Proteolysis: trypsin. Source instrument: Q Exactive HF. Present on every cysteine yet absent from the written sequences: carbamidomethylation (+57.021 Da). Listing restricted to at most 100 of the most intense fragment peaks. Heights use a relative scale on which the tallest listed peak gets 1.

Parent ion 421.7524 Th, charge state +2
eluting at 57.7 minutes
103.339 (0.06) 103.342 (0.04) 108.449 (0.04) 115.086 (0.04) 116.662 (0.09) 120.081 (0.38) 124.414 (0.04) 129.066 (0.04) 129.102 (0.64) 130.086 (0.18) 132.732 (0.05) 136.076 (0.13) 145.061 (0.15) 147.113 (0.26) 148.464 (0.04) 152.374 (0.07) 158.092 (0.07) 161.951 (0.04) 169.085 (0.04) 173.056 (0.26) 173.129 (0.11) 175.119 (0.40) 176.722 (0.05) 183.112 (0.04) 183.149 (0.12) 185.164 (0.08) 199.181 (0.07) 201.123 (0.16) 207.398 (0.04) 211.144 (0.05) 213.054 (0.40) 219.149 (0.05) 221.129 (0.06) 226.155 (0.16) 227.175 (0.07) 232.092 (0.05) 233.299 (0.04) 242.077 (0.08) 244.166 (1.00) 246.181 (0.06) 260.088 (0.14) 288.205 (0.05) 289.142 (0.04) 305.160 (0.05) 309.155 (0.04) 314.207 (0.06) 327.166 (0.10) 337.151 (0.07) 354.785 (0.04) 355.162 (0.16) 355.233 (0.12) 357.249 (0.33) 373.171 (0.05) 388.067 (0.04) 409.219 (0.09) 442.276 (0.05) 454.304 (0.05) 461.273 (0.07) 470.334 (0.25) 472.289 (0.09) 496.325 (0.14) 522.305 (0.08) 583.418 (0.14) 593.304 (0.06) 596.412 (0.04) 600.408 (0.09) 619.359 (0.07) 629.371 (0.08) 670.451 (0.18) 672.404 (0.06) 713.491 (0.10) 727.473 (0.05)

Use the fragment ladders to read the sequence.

With m/z 421.7524 and charge 2+, the precursor has a neutral mass of 841.490 Da.

With water plus a proton (19.018) as the starting point, the y ladder from the C-terminus reads:
y1 147.113: +128.095 = K
y2 244.166: +97.053 = P
y3 357.249: +113.083 = L/I
y4 470.334: +113.085 = L/I
y5 583.418: +113.084 = L/I
y6 670.451: +87.033 = S
y7 727.473: +57.022 = G
Interval from the last y ion to the full peptide (MH+): 115.02 = D

Start at 1.007 (a proton) and follow the b series from the N-terminus:
b2 173.056: +172.049 = a gap consistent with D + G
b3 260.088: +87.032 = S
b4 373.171: +113.083 = L/I

Matched to DGSLILPK, 841.491 Da calc. Telling L from I takes more than these masses.

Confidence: 99%
Fragment assignments: y1-H2O 129.102, y1-NH3 130.086, a2 145.061, y1 147.113, b2 173.056, y2-H2O 226.155, a3 232.092, b3-H2O 242.077, y2 244.166, b3 260.088, int SLI 314.207, b4-H2O 355.162, y7-H2O^2 355.233, y3 357.249, b4 373.171, y4 470.334, y5 583.418, y6 670.451, y7 727.473